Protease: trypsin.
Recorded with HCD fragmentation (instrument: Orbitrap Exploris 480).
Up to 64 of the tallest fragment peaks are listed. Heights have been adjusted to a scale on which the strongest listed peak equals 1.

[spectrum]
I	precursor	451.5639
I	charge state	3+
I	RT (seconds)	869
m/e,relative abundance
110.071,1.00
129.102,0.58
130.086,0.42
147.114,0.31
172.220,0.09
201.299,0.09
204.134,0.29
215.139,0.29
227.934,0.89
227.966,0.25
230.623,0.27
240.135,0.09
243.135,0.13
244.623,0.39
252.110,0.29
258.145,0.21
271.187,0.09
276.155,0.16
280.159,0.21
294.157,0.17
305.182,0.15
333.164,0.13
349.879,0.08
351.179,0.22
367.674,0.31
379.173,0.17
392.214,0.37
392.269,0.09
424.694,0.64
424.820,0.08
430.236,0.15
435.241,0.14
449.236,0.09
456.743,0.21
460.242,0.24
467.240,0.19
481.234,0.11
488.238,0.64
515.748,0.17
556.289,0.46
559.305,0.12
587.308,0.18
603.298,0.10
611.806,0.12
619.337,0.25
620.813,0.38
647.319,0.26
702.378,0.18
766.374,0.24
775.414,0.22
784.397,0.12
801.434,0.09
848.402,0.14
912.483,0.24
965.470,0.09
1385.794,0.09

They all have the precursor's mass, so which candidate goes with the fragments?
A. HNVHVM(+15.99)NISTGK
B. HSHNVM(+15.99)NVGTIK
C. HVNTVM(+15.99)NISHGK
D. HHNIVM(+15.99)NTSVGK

Answer: A

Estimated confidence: high, 99%
Peak identities: 110.071 -> imm H; 424.694 -> b7^2; 488.238 -> b4; 129.102 -> y1-H2O; 130.086 -> y1-NH3; 244.623 -> b4^2; 392.214 -> y4; 147.114 -> y1; 367.674 -> b6^2; 252.110 -> b2; 204.134 -> y2; 619.337 -> y6; 460.242 -> a4; 766.374 -> y7; 351.179 -> b3; 587.308 -> b5; 702.378 -> y7-CH4SO; 515.748 -> b9-H2O^2; 294.157 -> b5^2; 305.182 -> y3; 333.164 -> b3-H2O; 481.234 -> b8^2